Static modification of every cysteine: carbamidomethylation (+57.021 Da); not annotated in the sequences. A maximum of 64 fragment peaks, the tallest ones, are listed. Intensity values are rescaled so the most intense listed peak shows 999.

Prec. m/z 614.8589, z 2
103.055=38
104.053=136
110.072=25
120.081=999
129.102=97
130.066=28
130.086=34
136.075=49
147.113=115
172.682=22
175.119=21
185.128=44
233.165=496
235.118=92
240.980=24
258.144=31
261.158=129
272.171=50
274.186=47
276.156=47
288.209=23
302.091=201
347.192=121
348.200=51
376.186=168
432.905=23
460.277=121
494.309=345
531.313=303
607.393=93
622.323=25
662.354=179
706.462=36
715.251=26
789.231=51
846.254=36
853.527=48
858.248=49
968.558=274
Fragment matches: Imm-H (110.072), Imm-F (120.081), y1-H2O (129.102), y1-NH3 (130.086), y1 (147.113), a2 (233.165), int. PH (235.118), b2 (261.158), int. LPH (348.200), b3 (376.186), y4 (494.309), y5 (607.393), b5 (622.323), y6 (706.462), y7 (853.527), y8 (968.558)
Possible peptides:
  FLDFVLPHIK | 0.99
Elemental formula: C62H93N13O13
Precursor mass error: +1.4 ppm
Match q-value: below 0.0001
Neutral mass: 1227.703 Da

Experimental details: The biological material was derived from Arabidopsis thaliana. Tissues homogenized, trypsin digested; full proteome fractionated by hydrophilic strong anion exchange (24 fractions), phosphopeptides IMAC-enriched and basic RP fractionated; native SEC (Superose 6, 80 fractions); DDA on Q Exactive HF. Experimental condition: strain: Columbia-0; genotype: wild type. Enzymatic digestion was performed using trypsin. Instrument = Q Exactive HF; fragmentation = HCD.